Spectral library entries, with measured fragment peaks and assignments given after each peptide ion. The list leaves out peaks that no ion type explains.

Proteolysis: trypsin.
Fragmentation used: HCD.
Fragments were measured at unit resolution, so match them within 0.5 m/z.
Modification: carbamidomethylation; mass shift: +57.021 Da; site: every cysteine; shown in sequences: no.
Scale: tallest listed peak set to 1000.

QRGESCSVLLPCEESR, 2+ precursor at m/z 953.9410
945.35 (I=1000) parent-H2O(2+)
945.91 (I=594) parent-NH3(2+)
777.26 (I=512) y6
262.06 (I=305) y2
1130.46 (I=264) b10
1102.48 (I=253) y9
890.37 (I=188) y7
760.26 (I=169) y6-NH3
1017.45 (I=142) b9
1003.39 (I=134) y8
1645.70 (I=133) b14
175.00 (I=121) y1
1622.52 (I=119) y14
778.34 (I=109) y6 isotope
1436.59 (I=88) y12
1131.49 (I=77) b10 isotope
1113.48 (I=76) b10-NH3
268.16 (I=70) b2-NH3
1437.52 (I=67) y12 isotope
391.04 (I=63) y3
1623.61 (I=61) y14 isotope
1349.42 (I=56) y11
876.37 (I=53) a8
1018.43 (I=52) b9 isotope
1189.52 (I=49) y10
889.86 (I=49) y15(2+)
1516.55 (I=48) b13
904.35 (I=47) b8
1646.65 (I=46) b14 isotope
1085.48 (I=46) y9-NH3
443.12 (I=44) a4
1112.44 (I=44) b10-H2O
680.22 (I=44) y5
471.21 (I=42) b4
1004.42 (I=39) y8 isotope
1604.65 (I=36) y14-H2O
989.37 (I=36) a9
985.41 (I=33) y8-H2O
1114.49 (I=33) b10-NH3 isotope
285.10 (I=33) b2
453.06 (I=32) b4-H2O
Assignment confidence: 0.99

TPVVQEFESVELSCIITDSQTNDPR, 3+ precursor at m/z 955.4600
272.10 (I=1000) y2
1033.43 (I=258) y9
1146.45 (I=218) y10
999.50 (I=185) b9-H2O
1245.54 (I=168) b11
817.35 (I=151) y7
932.34 (I=137) y8
930.43 (I=137) b8
1147.48 (I=131) y10 isotope
654.24 (I=118) b6
1017.40 (I=110) b9
1098.49 (I=109) b10-H2O
1034.40 (I=104) y9 isotope
801.37 (I=80) b7
1246.57 (I=79) b11 isotope
1116.55 (I=70) b10
175.10 (I=67) y1
199.15 (I=61) b2
602.25 (I=56) y5
1227.47 (I=53) b11-H2O
931.42 (I=53) b8 isotope
298.08 (I=52) b3
1018.46 (I=52) b9 isotope
1259.63 (I=52) y11
818.25 (I=52) y7 isotope
525.28 (I=49) b5
1117.56 (I=49) b10 isotope
933.32 (I=45) y8 isotope
1419.62 (I=44) y12
1358.62 (I=44) b12
1506.55 (I=40) y13
902.38 (I=36) a8
508.23 (I=34) b5-NH3
730.26 (I=32) y6
397.23 (I=30) b4
1128.53 (I=29) y10-H2O
387.09 (I=28) y3
255.14 (I=27) y2-NH3
254.09 (I=27) y2-H2O
1507.66 (I=26) y13 isotope
914.38 (I=26) y8-H2O
Assignment confidence: 0.99